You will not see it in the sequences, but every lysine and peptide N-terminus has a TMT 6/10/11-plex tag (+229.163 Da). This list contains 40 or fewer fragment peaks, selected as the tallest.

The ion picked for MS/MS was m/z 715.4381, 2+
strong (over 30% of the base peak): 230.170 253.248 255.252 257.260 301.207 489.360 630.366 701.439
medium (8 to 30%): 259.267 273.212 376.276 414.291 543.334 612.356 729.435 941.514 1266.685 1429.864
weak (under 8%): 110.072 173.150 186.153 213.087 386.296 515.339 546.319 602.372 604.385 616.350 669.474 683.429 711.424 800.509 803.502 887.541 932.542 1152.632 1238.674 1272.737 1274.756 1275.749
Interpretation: AIESVPDLK (0.99)
Modifications: only the fixed ones
Formula: C59[13C]8H114N12[15N]2O19
Share of listed intensity explained: 58%
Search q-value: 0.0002
Source protein: 60S ribosomal protein L6-3 (KIW84_071380, A0A9D4VIN0)
Position in protein: 205-213
Species: Pisum sativum
Stretches of unproven order: none
Annotation:
  701.439 y4
  230.170 tag ion
  630.366 b4
  489.360 y2
  301.207 b1
  543.334 b3
  1429.864 precursor
  729.435 b5
  376.276 y1
  414.291 b2
  273.212 a1
  612.356 b4-H2O
  941.514 b7
  602.372 a4
  386.296 a2
  711.424 b5-H2O
  515.339 a3
  887.541 y6
  683.429 y4-H2O
  800.509 y5
  213.087 PD internal
  604.385 y3

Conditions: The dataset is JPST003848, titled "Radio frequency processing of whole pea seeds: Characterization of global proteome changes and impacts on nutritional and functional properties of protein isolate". The biological material was derived from Lathyrus oleraceus subsp. oleraceus. Sample conditions: material: seed protein isolate. The proteins were cleaved with trypsin. Which instrument? Q Exactive.